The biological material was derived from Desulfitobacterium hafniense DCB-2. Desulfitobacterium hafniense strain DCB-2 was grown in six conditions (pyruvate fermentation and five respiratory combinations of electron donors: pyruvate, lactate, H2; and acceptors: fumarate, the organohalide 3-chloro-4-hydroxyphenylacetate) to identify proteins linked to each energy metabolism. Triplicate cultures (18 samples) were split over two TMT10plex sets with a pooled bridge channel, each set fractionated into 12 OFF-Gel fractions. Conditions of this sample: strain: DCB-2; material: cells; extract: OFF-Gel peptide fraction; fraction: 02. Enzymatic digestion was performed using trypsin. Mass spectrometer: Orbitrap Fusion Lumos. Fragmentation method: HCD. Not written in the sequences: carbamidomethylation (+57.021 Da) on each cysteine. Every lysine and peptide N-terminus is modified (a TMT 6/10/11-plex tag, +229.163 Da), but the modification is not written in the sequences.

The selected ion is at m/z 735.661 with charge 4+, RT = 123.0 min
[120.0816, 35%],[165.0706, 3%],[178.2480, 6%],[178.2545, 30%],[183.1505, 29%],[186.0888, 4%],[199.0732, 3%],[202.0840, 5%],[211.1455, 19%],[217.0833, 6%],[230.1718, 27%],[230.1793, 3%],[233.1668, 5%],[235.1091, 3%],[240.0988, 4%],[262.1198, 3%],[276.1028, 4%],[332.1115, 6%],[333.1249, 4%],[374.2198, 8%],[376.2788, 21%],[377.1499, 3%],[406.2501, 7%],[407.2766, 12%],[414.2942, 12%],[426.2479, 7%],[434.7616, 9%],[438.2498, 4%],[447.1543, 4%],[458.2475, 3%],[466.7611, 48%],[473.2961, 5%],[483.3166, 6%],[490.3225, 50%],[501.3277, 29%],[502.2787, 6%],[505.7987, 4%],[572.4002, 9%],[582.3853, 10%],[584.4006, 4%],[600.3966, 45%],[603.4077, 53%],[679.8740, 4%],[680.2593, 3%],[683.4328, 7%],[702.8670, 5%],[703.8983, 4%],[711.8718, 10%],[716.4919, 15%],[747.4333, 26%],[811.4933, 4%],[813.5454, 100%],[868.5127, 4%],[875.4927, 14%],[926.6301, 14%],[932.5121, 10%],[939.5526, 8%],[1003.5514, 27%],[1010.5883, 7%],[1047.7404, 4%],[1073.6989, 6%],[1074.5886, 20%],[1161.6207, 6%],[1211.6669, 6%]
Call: IASVM[+15.9949]QGAASNFDTDLFLPIINK [high]
Chemical formula: C127[13C]8H217N29[15N]2O39S | Intensity explained: 78% | Cleavages seen: 16 of 22 | Neutral mass: 2938.615 Da
Fragment matches:
m/z 120.0816: Imm-F
m/z 183.1505: internal-LP-CO
m/z 186.0888: internal-QG
m/z 199.0732: internal-DT-H2O
m/z 202.0840: internal-SN
m/z 211.1455: internal-LP
m/z 217.0833: internal-DT
m/z 230.1718: cleaved tag
m/z 262.1198: internal-NF
m/z 276.1028: internal-M[+15.9949]Q
m/z 332.1115: internal-DTD
m/z 333.1249: internal-M[+15.9949]QG
m/z 376.2788: y1
m/z 377.1499: internal-NFD
m/z 407.2766: y5^2
m/z 414.2942: b2
m/z 473.2961: y2-NH3
m/z 483.3166: b3-H2O
m/z 490.3225: y2
m/z 501.3277: b3
m/z 572.4002: a4
m/z 582.3853: b4-H2O
m/z 600.3966: b4
m/z 603.4077: y3
m/z 683.4328: b5-CH4SO
m/z 716.4919: y4
m/z 747.4333: b5
m/z 811.4933: b6-CH4SO
m/z 813.5454: y5
m/z 868.5127: b7-CH4SO
m/z 875.4927: b6
m/z 926.6301: y6
m/z 932.5121: b7
m/z 939.5526: b8-CH4SO
m/z 1003.5514: b8
m/z 1010.5883: b9-CH4SO
m/z 1073.6989: y7
m/z 1074.5886: b9
m/z 1161.6207: b10
m/z 1211.6669: b11-CH4SO